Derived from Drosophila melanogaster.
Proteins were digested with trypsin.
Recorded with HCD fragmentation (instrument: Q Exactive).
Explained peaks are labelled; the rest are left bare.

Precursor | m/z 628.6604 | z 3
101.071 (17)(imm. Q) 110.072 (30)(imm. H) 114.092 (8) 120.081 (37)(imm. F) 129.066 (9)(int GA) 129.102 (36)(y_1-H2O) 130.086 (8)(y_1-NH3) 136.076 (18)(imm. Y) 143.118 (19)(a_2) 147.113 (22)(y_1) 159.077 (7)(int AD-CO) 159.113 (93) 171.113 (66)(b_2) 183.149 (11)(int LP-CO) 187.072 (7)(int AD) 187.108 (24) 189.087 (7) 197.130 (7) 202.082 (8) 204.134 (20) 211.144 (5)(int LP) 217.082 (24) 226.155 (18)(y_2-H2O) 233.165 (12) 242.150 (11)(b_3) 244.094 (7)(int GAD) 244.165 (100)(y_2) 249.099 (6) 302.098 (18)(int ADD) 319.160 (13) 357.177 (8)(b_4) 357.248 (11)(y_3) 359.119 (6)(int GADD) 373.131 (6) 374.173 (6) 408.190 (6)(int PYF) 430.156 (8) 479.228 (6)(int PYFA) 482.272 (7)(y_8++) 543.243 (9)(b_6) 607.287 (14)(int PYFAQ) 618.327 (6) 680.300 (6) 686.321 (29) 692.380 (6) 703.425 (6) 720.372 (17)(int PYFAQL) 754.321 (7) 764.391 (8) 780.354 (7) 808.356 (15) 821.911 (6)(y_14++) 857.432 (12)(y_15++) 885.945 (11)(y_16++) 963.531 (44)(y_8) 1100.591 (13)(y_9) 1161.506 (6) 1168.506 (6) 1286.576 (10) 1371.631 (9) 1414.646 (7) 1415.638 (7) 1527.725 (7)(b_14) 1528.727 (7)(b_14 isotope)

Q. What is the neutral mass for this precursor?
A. 1882.959 Da, the result of (m/z minus 1.00728) times 3.

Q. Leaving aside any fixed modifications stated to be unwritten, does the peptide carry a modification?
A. No.

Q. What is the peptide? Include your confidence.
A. LGADDALQHPYFAQLPK, 99%